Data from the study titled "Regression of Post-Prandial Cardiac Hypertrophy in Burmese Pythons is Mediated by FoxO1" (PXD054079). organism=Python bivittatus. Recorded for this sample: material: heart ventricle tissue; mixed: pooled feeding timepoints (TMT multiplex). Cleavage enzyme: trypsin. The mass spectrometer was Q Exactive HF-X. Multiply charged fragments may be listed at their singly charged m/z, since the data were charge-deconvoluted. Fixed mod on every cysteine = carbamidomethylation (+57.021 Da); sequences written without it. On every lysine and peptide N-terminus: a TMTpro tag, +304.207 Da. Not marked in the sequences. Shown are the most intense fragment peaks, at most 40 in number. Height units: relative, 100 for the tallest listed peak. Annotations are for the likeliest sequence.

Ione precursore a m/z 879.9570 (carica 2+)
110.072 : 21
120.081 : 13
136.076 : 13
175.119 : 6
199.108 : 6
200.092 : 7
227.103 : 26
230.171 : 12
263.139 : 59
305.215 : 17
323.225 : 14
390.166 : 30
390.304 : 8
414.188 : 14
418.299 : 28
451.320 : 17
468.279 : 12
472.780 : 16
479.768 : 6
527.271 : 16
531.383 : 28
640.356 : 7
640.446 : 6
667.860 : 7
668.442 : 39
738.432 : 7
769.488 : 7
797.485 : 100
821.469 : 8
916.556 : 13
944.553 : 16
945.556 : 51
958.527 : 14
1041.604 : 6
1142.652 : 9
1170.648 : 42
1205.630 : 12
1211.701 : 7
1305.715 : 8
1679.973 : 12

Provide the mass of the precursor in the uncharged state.
1757.899 Da = 2 × (m/z − 1.00728).

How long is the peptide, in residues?
The peptide is 11 residues long.

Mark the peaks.
110.072 imm(H)
120.081 imm(F)
136.076 imm(Y)
199.108 int PE-CO
227.103 int PE
263.139 y2
305.215 intact tag
390.166 int PEY
390.304 a1
418.299 b1
472.780 b5++
531.383 b2
640.446 a3
668.442 b3
769.488 a4
797.485 b4
916.556 a5
944.553 b5
1041.604 b6
1142.652 a7
1170.648 b7

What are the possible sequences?
IIHEFPEYYPF
Certainty: 99%

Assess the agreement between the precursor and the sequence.
Since the calculated m/z is 879.9568, the error works out to +0.3 ppm.

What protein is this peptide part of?
Replication protein A 14 kDa subunit (RPA3, A0A9F2N4A6), residues 105 to 115.

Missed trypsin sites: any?
Zero.